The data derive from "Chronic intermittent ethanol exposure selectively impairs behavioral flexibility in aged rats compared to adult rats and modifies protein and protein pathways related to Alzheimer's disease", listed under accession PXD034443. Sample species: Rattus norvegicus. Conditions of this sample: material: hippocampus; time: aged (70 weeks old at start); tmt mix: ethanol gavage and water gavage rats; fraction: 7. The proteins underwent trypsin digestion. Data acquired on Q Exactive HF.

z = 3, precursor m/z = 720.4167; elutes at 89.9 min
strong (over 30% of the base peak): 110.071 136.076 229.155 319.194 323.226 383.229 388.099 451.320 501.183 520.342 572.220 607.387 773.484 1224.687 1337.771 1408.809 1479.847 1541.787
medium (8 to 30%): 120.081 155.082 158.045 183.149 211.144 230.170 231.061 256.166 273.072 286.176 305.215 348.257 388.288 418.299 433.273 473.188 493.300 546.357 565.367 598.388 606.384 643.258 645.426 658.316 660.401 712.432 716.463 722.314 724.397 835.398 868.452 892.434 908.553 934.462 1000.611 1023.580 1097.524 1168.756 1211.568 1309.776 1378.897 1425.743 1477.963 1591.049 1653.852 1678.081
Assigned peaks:
* 229.16 = y2 +PL
* 286.18 = y3 +G
* 383.23 = y4 +P
* 1224.69 = b5
* 1337.77 = b6 +L
* 1408.81 = b7 +A
* 1479.85 = b8 +A
* 211.14 = y2-H2O
* 1309.78 = a6
* 256.17 = internal LAA
* 305.22 = tag ion
Interpretation: (+304.21)-K(+304.21)DEWGLAAPISPGPL (prob. 99%)
Modified residues: a TMTpro tag on the N-terminus and a TMTpro tag on K1
Calculated mass: 2158.2283 Da
Mass error: -0.0 ppm
Intensity explained: 27%
Bond coverage: 7 of 14
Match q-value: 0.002
Precursor neutral mass: 2158.228 Da
Termini: one end was not made by the enzyme